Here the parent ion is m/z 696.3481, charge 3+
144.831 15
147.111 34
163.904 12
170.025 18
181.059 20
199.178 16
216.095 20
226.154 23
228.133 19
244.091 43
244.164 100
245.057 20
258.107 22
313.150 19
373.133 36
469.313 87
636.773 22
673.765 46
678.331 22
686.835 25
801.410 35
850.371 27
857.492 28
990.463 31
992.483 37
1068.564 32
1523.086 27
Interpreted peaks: 244.164: y2, 469.313: y4, 244.091: b2, 373.133: b3, 801.410: y13^2, 147.111: y1, 1068.564: y9, 226.154: y2-H2O, 258.107: internal EQ, 216.095: a2
Candidate peptides:
1. NEELEQLYQDQEVPKPK (confidence 90%)
Modified residues: none
Elemental formula: C91H143N23O33
Theoretical neutral mass: 2086.0219 Da
Error: +0.3 ppm
Bonds covered: 7 of 16
From protein: Pyridoxine-5'-phosphate oxidase (PNPO, Q9NVS9)
Organism: Homo sapiens
Measured neutral mass: 2086.022 Da
Order not shown by the fragments: N1-E2, E5-Y8, Q9-V13, P14-K15

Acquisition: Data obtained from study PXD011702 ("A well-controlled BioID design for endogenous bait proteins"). The sample under study is from Homo sapiens. The sample: strain: HCT116; material: cells; treatment: doxorubicin and biotin; dose: doxorubicin 1 µM; biotin 50 µM; time: 24 h; medium: McCoy's 5A with dialyzed FBS; extract: streptavidin enrichment of biotinylated proteins. Peptides were generated by digestion with trypsin. Recorded on Q Exactive. Fragment m/z values are singly charged equivalents where a charge could be assigned, and as recorded otherwise.